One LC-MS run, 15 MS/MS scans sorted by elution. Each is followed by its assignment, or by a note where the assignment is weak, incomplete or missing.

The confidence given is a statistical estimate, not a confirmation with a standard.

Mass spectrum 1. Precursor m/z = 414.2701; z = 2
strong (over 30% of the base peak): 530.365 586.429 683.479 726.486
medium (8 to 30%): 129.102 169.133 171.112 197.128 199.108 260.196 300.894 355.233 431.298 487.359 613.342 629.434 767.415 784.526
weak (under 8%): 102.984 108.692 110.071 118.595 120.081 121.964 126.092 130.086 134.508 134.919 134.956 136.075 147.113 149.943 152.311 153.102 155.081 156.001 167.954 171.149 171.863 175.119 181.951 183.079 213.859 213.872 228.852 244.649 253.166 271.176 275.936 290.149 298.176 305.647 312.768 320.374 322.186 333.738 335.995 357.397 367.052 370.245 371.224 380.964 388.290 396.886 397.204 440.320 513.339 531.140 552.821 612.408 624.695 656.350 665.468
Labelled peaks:
ion	m/z
y1+	147.113
y2+	260.196
y3+	431.298
y4+	530.365
y5+	629.434
y6+	726.486
b2+	199.108
b3+	298.176
y1-H2O+	129.102
y1-NH3+	130.086
y4-NH3+	513.339
y5-NH3+	612.408
y6-NH3++	355.233
a2+	171.112
int. VVK[Carbamyl]	370.245
Sequence: TPVVK[Carbamyl]LK, very likely, 90%
Formula: C38H70N10O10 | Monoisotopic mass: 826.5276 Da | Bonds covered: 6 of 6 | Precursor neutral mass: 826.526 Da

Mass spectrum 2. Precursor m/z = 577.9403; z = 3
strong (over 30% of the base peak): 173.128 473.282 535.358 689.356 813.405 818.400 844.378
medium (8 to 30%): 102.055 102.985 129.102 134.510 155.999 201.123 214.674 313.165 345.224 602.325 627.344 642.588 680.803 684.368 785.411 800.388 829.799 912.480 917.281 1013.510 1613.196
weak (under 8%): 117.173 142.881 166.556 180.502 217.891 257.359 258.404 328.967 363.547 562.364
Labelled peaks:
ion	m/z
y7+	844.378
y11++	680.803
b2+	201.123
y1-H2O+	129.102
a2+	173.128
imm. E	102.055
Sequence: TVK[Acetyl]WC[Carbamidomethyl]AVSEHENTK as its M+1 isotope, toss-up, 60%
Precursor neutral mass: 1730.799 Da (M+1 peak)

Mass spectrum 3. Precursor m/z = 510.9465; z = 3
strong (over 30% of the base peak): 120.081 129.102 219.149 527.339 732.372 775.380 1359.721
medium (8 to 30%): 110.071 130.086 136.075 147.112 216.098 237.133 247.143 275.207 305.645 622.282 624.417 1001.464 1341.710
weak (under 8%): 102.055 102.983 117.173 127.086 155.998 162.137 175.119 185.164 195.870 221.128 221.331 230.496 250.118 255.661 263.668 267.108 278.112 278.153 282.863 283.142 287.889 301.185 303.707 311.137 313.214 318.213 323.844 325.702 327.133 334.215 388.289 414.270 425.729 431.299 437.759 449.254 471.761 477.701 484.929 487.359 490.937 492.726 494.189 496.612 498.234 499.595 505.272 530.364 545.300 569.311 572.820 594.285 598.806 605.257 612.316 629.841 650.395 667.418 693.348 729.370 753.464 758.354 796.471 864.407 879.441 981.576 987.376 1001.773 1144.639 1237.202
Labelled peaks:
ion	m/z
y1+	147.112
y2+	275.207
y3+	388.289
y4+	487.359
y5+	624.417
y6+	753.464
y8+	981.576
y9+	1144.639
y9++	572.820
y10++	629.841
y11+	1359.721
y1-H2O+	129.102
y1-NH3+	130.086
y11-H2O+	1341.710
int. TNYD	494.189
imm. E	102.055
imm. H	110.071
imm. Y	136.075
Sequence: K[Acetyl]TNYDIEHVIKK as its M+1 isotope, near certain, 99%
Formula: C69H112N18O21 | Monoisotopic mass: 1528.8249 Da | Bonds covered: 10 of 11 | Precursor neutral mass: 1529.818 Da (M+1 peak)

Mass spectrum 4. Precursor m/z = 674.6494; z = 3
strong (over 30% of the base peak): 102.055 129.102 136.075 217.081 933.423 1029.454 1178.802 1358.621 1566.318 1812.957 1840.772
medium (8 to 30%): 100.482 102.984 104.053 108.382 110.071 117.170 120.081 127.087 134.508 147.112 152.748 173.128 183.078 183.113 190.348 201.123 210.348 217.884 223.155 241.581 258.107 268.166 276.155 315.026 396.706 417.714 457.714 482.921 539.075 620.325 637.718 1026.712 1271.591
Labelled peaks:
ion	m/z
y1+	147.112
y2+	276.155
y5+	620.325
y7++	457.714
y8+	1029.454
y10+	1271.591
y11+	1358.621
b2+	201.123
y1-H2O+	129.102
b2-H2O+	183.113
a2+	173.128
imm. E	102.055
imm. M	104.053
imm. Y	136.075
Sequence: LSEYK[Acetyl]SELDYMSKEEK as its M+1 isotope, near certain, 99%
Formula: C88H137N19O33S | Monoisotopic mass: 2019.9347 Da | Bonds covered: 8 of 15 | Precursor neutral mass: 2020.926 Da (M+1 peak)

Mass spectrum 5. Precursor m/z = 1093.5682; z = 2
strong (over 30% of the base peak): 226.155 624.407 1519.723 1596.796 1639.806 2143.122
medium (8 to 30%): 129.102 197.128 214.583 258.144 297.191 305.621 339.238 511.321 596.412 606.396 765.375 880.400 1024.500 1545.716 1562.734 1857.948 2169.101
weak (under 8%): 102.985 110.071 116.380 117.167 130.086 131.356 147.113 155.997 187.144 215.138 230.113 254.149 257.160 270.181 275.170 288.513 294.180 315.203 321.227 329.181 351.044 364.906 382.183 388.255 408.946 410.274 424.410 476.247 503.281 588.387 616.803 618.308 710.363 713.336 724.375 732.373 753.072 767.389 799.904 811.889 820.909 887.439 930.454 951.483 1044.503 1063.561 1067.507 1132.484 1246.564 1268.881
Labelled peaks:
ion	m/z
y1+	147.113
y2+	275.170
y3+	388.255
y4+	503.281
y5+	618.308
y6+	765.375
y7+	880.400
b2+	215.138
b5+	511.321
b6+	624.407
y1-H2O+	129.102
y1-NH3+	130.086
y2-H2O+	257.160
y2-NH3+	258.144
b2-H2O+	197.128
b6-H2O+	606.396
a2+	187.144
a6+	596.412
Sequence: LTAPKIPEGEK[Acetyl]VDFDDIQK as its M+1 isotope, near certain, 98%
Formula: C98H157N23O33 | Monoisotopic mass: 2184.1314 Da | Bonds covered: 10 of 18 | Precursor neutral mass: 2185.122 Da (M+1 peak)

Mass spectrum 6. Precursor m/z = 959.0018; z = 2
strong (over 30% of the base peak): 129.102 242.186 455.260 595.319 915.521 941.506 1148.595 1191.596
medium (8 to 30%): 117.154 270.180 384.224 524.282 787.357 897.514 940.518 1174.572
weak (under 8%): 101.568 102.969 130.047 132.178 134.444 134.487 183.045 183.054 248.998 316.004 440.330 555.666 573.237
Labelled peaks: no ion series assigned
Sequence: no confident match
Precursor neutral mass: 1915.989 Da

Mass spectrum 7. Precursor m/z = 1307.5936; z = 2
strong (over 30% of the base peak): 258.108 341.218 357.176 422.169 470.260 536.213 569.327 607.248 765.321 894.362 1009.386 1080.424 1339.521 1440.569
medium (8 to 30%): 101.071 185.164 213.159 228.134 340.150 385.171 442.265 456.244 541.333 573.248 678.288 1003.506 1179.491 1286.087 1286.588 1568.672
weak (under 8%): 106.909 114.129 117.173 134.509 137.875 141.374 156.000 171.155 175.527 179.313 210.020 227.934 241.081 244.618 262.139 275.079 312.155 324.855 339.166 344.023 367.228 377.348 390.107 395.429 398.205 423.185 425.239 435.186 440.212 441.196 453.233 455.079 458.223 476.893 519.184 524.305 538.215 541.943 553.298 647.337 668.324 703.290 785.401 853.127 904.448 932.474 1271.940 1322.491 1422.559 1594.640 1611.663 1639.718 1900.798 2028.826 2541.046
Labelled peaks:
ion	m/z
y2+	262.139
y3+	422.169
y4+	536.213
y5+	607.248
y6+	678.288
y7+	765.321
y8+	894.362
y9+	1009.386
y10+	1080.424
y11+	1179.491
y12+	1339.521
y13+	1440.569
b2+	213.159
b3+	341.218
b4+	470.260
b5+	569.327
b7+	785.401
b8+	932.474
b9+	1003.506
y4-NH3+	519.184
y12-NH3+	1322.491
y13-H2O+	1422.559
b4-NH3+	453.233
a2+	185.164
a4+	442.265
a5+	541.333
int. VQ	228.134
int. QE	258.108
int. NC[Carbamidomethyl]	275.079
int. VQE-H2O	339.166
int. VQE	357.176
int. NC[Carbamidomethyl]D	390.107
int. TDFA	435.186
int. VQEV	456.244
int. QEVT	458.223
imm. Q	101.071
Sequence: LVQEVTDFAK[Acetyl]TC[Carbamidomethyl]VADESAANC[Carbamidomethyl]DK as its M+1 isotope, near certain, 99%
Formula: C108H173N29O42S2 | Monoisotopic mass: 2612.1734 Da | Bonds covered: 19 of 22 | Precursor neutral mass: 2613.173 Da (M+1 peak)

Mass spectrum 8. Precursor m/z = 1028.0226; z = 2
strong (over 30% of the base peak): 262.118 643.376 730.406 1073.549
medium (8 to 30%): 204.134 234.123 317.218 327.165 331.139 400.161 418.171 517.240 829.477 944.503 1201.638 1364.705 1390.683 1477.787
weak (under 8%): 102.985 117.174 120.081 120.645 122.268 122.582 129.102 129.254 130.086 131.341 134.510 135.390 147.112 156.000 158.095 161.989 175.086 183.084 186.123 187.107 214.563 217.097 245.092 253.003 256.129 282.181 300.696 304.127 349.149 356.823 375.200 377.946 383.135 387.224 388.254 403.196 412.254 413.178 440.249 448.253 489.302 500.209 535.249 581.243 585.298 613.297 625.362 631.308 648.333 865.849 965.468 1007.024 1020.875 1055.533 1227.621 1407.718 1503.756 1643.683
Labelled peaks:
ion	m/z
y1+	147.112
y2+	204.134
y3+	317.218
y4+	388.254
y5+	489.302
y7+	643.376
y8+	730.406
y9+	829.477
y10+	944.503
y11+	1073.549
b2+	262.118
b3+	349.149
b5+	535.249
b6+	648.333
y1-H2O+	129.102
y1-NH3+	130.086
y2-H2O+	186.123
y2-NH3+	187.107
y7-H2O+	625.362
y11-H2O+	1055.533
b2-NH3+	245.092
b3-H2O+	331.139
b4-H2O+	418.171
b5-H2O+	517.240
b6-NH3+	631.308
a2+	234.123
int. PGT	256.129
int. PGTA	327.165
int. SSVL	387.224
int. PGTAI	440.249
imm. F	120.081
Sequence: NFSSVLYK[Acetyl]EDVSPGTAIGK as its M+1 isotope, near certain, 99%
Formula: C92H144N22O31 | Monoisotopic mass: 2053.0368 Da | Bonds covered: 14 of 18 | Precursor neutral mass: 2054.031 Da (M+1 peak)

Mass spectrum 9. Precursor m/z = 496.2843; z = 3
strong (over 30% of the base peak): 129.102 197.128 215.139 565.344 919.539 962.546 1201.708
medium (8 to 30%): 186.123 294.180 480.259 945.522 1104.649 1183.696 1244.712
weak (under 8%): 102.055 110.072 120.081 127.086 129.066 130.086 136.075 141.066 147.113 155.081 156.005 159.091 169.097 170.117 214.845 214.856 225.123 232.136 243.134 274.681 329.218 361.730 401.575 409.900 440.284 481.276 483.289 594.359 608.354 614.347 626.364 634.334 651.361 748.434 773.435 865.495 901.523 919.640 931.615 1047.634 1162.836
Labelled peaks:
ion	m/z
y1+	147.113
y2+	294.180
y3+	480.259
y4+	651.361
y6+	865.495
y7+	962.546
y10+	1244.712
b2+	243.134
y1-H2O+	129.102
y1-NH3+	130.086
y4-NH3+	634.334
y7-NH3+	945.522
y10-NH3++	614.347
b2-H2O+	225.123
a1+	102.055
a2+	215.139
int. KPTI	440.284
int. PGKPT	481.276
int. PTIK[Carbamyl]	483.289
int. PGKPTI	594.359
imm. F	120.081
imm. W	159.091
Sequence: ELPGKPTIK[Carbamyl]WFK, likely, 80%
Precursor neutral mass: 1485.831 Da

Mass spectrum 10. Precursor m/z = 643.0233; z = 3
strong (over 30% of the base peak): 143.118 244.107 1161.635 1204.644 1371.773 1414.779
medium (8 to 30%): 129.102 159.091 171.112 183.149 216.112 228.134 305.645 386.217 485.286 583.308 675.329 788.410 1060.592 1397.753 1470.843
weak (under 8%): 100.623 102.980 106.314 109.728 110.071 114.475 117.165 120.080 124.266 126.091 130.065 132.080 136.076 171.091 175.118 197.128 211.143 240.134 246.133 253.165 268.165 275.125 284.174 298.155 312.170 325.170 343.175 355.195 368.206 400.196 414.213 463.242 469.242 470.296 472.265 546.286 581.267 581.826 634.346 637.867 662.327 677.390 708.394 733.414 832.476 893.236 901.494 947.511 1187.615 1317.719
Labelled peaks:
ion	m/z
y1+	175.118
y3+	463.242
y4+	634.346
y5+	733.414
y6+	832.476
y7+	947.511
y8+	1060.592
y10+	1204.644
y11+	1317.719
y12+	1414.779
b2+	171.112
b3+	228.134
b4+	414.213
y10-NH3+	1187.615
y12-NH3+	1397.753
a2+	143.118
a4+	386.217
int. PI-CO	183.149
int. VP	197.128
int. PI	211.143
int. GW-CO	216.112
int. GW	244.107
int. PIG	268.165
int. GWV	343.175
int. PIGS	355.195
int. PIGSLD	583.308
imm. W	159.091
Sequence: GIGWVPIGSLDVVK[Carbamyl]C[Carbamidomethyl]KR, very likely, 85%
Formula: C86H143N25O23S | Monoisotopic mass: 1926.0509 Da | Bonds covered: 13 of 16 | Precursor neutral mass: 1926.048 Da

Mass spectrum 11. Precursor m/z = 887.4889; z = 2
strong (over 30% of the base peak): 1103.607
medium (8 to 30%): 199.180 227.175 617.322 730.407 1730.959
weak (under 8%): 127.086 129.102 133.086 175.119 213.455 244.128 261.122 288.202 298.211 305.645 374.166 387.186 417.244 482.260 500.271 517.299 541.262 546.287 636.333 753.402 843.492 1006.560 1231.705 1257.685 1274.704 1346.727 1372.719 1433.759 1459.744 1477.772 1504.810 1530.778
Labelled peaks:
ion	m/z
y1+	175.119
y2+	288.202
y3+	417.244
y4+	546.287
y5+	617.322
y6+	730.407
y7+	843.492
y8+	1006.560
y9+	1103.607
b2+	227.175
b3+	298.211
b5+	500.271
b5-H2O+	482.260
a2+	199.180
int. PY	261.122
int. LASD	387.186
Sequence: ILASDK[Acetyl]PYILAEELR as its M+1 isotope, near certain, 99%
Formula: C81H133N19O25 | Monoisotopic mass: 1771.9720 Da | Bonds covered: 12 of 14 | Precursor neutral mass: 1772.963 Da (M+1 peak)

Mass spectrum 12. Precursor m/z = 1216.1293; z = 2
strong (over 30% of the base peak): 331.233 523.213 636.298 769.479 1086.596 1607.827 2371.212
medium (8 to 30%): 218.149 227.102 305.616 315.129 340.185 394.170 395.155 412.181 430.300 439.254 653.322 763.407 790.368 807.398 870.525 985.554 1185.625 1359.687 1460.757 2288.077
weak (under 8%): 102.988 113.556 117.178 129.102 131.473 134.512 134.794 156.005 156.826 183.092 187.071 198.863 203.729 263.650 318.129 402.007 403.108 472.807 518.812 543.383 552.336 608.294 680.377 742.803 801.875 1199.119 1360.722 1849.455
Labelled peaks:
ion	m/z
y2+	218.149
y3+	331.233
y4+	430.300
y5+	543.383
y7+	769.479
y8+	870.525
y9+	985.554
y10+	1086.596
y13+	1460.757
y14+	1607.827
b4+	412.181
b6+	653.322
y1-H2O+	129.102
b4-H2O+	394.170
b4-NH3+	395.155
b5-NH3+	523.213
b6-NH3+	636.298
int. AD	187.071
int. PE	227.102
int. ADQ	315.129
int. TDT	318.129
int. PEI	340.185
int. PEIV	439.254
int. PEIVL	552.336
Sequence: QPADQLK[Acetyl]FTC[Carbamidomethyl]ITDTPEIVLAK as its M+1 isotope, near certain, 99%
Formula: C108H176N26O35S | Monoisotopic mass: 2429.2512 Da | Bonds covered: 12 of 20 | Precursor neutral mass: 2430.244 Da (M+1 peak)

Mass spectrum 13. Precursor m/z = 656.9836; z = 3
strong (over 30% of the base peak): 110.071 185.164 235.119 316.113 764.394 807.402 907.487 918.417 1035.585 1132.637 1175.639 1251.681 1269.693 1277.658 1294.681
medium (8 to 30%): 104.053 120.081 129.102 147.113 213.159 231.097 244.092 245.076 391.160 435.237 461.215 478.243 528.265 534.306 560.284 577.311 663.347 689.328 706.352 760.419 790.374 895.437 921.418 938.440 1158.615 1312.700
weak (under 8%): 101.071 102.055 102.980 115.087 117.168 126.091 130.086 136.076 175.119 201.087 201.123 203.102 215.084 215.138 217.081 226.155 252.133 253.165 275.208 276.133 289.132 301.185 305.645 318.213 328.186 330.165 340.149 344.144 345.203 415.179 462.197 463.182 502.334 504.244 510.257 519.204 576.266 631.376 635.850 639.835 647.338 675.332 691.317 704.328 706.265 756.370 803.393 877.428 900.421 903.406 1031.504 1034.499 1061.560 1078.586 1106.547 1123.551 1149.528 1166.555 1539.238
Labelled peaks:
ion	m/z
y1+	147.113
y2+	318.213
y3+	478.243
y4+	577.311
y5+	706.352
y6+	807.402
y7+	938.440
y9+	1166.555
b2+	213.159
b3+	328.186
b5+	528.265
b6+	675.332
b7+	803.393
b8+	918.417
b9+	1031.504
y1-H2O+	129.102
y1-NH3+	130.086
y2-NH3+	301.185
y3-NH3+	461.215
y4-NH3+	560.284
y5-NH3+	689.328
y6-NH3+	790.374
y7-NH3+	921.418
y8-NH3+	1034.499
y9-NH3+	1149.528
b5-H2O+	510.257
b15-NH3++	903.406
a2+	185.164
a6+	647.338
int. DEA	316.113
int. TEV	330.165
int. VDE	344.144
int. FQD	391.160
int. VDEA	415.179
int. AFQD	462.197
int. DEAF	463.182
int. FQDL	504.244
imm. Q	101.071
imm. E	102.055
imm. M	104.053
imm. F	120.081
Sequence: LVDEAFQDLMTEVC[Carbamidomethyl]K[Carbamyl]K, very likely, 90%
Formula: C84H137N21O29S2 | Monoisotopic mass: 1967.9333 Da | Bonds covered: 13 of 15 | Precursor neutral mass: 1967.929 Da

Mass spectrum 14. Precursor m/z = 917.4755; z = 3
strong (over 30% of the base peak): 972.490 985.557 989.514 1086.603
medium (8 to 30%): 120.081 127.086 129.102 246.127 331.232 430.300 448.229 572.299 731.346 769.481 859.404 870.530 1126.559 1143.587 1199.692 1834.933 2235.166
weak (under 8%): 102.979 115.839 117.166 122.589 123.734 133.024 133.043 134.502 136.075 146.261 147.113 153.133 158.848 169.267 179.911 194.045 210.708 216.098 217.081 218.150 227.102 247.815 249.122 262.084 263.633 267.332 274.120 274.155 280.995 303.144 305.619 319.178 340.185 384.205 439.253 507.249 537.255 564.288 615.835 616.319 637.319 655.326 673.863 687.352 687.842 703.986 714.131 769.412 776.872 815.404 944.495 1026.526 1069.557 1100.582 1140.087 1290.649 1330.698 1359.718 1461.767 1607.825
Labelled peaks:
ion	m/z
y1+	147.113
y2+	218.150
y3+	331.232
y4+	430.300
y7+	769.481
y8+	870.530
y9+	985.557
y10+	1086.603
y11+	1199.692
y12+	1359.718
y14+	1607.825
b3+	448.229
b5+	616.319
b6+	731.346
b7+	859.404
b8+	972.490
y1-H2O+	129.102
b2-NH3+	303.144
b11-NH3++	687.352
a8+	944.495
int. TD	217.081
int. PE	227.102
int. C[Carbamidomethyl]I-CO	246.127
int. FT	249.122
int. TC[Carbamidomethyl]	262.084
int. C[Carbamidomethyl]I	274.120
int. PEI	340.185
int. PEIV	439.253
imm. F	120.081
imm. C(cam)	133.043
imm. Y	136.075
Sequence: YRQPADQLK[Acetyl]FTC[Carbamidomethyl]ITDTPEIVLAK as its M+1 isotope, very likely, 95%
Formula: C123H197N31O38S | Monoisotopic mass: 2748.4157 Da | Bonds covered: 16 of 22 | Precursor neutral mass: 2749.405 Da (M+1 peak)

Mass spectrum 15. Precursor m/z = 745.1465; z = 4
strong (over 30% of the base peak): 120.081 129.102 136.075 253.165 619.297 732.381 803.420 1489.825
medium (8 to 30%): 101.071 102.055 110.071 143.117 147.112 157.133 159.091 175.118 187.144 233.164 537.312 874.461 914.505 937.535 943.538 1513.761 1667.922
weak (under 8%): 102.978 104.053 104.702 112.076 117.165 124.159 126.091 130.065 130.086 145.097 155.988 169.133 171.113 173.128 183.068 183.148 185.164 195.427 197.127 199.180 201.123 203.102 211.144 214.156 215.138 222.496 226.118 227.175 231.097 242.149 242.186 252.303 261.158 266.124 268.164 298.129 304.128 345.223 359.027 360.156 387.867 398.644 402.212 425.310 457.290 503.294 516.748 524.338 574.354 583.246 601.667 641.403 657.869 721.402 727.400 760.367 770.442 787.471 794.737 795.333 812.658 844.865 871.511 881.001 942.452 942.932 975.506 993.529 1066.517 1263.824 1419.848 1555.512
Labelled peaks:
ion	m/z
y1+	175.118
y3+	345.223
y5+	619.297
y6+	732.381
y7+	803.420
y7++	402.212
y8+	874.461
y9+	975.506
a2+	145.097
a3+	242.149
int. LMD	360.156
imm. M	104.053
imm. F	120.081
imm. K(ac)-NH3	126.091
imm. Y	136.075
imm. K(ac)	143.117
Sequence: TAPK[Acetyl]FLTPLMDRVVVAGYTAALNC[Carbamidomethyl]AVR as its M+1 isotope, very likely, 90%
Formula: C133H218N36O37S2 | Monoisotopic mass: 2975.5725 Da | Bonds covered: 7 of 26 | Precursor neutral mass: 2976.557 Da (M+1 peak)

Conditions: The biological source of the sample is Mus musculus. Enzyme: trypsin. Instrument: Q Exactive.